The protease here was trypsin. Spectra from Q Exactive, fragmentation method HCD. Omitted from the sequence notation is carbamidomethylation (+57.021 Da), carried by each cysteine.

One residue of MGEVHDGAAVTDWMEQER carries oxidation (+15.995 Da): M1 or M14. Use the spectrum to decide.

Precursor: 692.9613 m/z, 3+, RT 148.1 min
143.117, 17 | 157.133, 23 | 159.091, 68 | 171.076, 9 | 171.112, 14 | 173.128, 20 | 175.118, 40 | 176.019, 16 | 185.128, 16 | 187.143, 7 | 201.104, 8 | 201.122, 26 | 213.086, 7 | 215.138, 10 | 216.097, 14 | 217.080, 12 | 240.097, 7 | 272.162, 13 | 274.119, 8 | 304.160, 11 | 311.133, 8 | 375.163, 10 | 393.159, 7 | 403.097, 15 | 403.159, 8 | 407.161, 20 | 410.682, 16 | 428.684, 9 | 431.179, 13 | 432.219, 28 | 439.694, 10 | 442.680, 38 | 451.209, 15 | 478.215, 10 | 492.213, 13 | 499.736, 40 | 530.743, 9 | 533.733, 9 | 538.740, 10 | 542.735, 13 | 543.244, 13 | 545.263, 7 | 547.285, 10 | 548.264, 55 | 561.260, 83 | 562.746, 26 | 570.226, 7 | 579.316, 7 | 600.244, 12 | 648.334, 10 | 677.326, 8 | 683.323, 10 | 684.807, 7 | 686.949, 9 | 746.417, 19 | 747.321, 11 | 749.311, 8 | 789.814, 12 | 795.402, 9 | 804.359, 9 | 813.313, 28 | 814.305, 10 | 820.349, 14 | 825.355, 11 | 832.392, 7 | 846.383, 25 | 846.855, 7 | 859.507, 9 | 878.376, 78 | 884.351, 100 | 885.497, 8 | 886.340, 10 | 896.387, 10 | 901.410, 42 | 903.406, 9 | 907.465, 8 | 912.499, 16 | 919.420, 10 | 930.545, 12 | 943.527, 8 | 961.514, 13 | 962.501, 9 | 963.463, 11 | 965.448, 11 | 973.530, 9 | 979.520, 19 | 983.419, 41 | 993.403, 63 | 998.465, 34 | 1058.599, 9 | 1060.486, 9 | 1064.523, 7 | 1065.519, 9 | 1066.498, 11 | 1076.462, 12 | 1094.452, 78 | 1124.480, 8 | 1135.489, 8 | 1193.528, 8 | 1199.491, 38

The site is M1: M[+15.9949]GEVHDGAAVTDWMEQER. The ions y6 at 878.376, b9 at 884.351 and y8 at 1094.452 fit M1 and not M14.

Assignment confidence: 98%
Explained peaks:
  143.117 internal AV-28
  159.091 W immonium
  171.112 internal AV
  173.128 internal VT-28
  175.118 y1
  201.122 internal VT
  217.080 internal TD
  304.160 y2
  403.159 internal TDW
  407.161 b8^2
  431.179 y6-17^2
  432.219 y3
  439.694 y6^2
  442.680 b9^2
  492.213 b10^2
  533.733 b11-18^2
  542.735 b11^2
  543.244 y4-18
  561.260 y4
  570.226 b5
  600.244 b12^2
  686.949 parent-18^3
  749.311 b8-64
  813.313 b8
  820.349 b9-64
  878.376 y6
  884.351 b9
  919.420 b10-64
  983.419 b10
  993.403 y7
  1094.452 y8
  1135.489 b12-64
  1193.528 y9
  1199.491 b12